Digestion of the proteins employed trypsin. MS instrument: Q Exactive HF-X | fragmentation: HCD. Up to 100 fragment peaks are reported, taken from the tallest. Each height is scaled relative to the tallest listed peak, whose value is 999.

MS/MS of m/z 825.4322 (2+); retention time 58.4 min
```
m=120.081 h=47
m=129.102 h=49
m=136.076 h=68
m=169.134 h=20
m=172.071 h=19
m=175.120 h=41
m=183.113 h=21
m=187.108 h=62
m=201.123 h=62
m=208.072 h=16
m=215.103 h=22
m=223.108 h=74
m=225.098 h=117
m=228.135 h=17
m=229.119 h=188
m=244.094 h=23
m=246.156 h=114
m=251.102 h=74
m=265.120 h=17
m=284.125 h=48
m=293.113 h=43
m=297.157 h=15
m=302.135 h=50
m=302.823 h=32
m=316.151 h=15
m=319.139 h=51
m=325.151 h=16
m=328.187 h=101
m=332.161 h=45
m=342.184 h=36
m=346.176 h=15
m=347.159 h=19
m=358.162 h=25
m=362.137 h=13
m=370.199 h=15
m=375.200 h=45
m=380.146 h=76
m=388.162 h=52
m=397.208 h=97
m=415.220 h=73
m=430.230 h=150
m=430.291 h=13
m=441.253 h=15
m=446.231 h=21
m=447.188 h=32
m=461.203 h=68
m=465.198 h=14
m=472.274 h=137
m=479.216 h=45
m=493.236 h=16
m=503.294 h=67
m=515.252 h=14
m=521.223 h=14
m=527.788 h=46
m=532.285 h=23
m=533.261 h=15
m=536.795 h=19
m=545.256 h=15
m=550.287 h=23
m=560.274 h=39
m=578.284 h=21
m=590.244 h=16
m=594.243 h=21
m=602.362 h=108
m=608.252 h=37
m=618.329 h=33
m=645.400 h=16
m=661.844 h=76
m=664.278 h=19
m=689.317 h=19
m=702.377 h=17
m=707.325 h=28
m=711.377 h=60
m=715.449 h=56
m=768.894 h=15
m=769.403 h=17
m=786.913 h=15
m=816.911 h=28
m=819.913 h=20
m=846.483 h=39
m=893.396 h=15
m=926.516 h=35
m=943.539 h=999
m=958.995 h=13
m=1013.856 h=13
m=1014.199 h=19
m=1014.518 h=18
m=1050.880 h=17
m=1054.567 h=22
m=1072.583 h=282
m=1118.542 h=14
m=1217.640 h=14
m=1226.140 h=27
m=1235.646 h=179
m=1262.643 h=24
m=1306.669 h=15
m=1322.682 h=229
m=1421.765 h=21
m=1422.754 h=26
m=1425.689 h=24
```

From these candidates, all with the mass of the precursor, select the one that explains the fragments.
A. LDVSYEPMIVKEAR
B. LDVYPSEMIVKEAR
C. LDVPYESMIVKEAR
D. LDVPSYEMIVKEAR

Choice A (LDVSYEPMIVKEAR). Ion matches (b and y): 22 for A, 14 for B, 14 for C and 14 for D.

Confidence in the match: 0.99
Ion assignments:
136.076 imm Y
175.120 y1
187.108 int VS
201.123 a2
215.103 int DV
223.108 int SY-CO
229.119 b2
246.156 y2
251.102 int SY
265.120 int YE-CO
284.125 int DVS-H2O
293.113 int YE
302.135 int DVS
328.187 b3
342.184 int PMI
362.137 int SYE-H2O
375.200 y3
380.146 int SYE
397.208 b4-H2O
415.220 b4
441.253 int PMIV
465.198 int DVSY
472.274 y8(2+)
479.216 int VSYE
503.294 y4
527.788 y9-H2O(2+)
536.795 y9(2+)
550.287 a5
560.274 b5-H2O
578.284 b5
602.362 y5
618.329 y10(2+)
661.844 y11(2+)
689.317 b6-H2O
702.377 y12-H2O(2+)
707.325 b6
711.377 y12(2+)
715.449 y6
768.894 y13(2+)
816.911 parent-NH3(2+)
846.483 y7
926.516 y8-NH3
943.539 y8
1054.567 y9-H2O
1072.583 y9
1217.640 y10-H2O
1235.646 y10
1322.682 y11
Probably mixed in: SHYFEVEIVDPGEK (2+), giving b2 225.098, b3 388.162, y4 430.230, y5 545.256, b5 664.278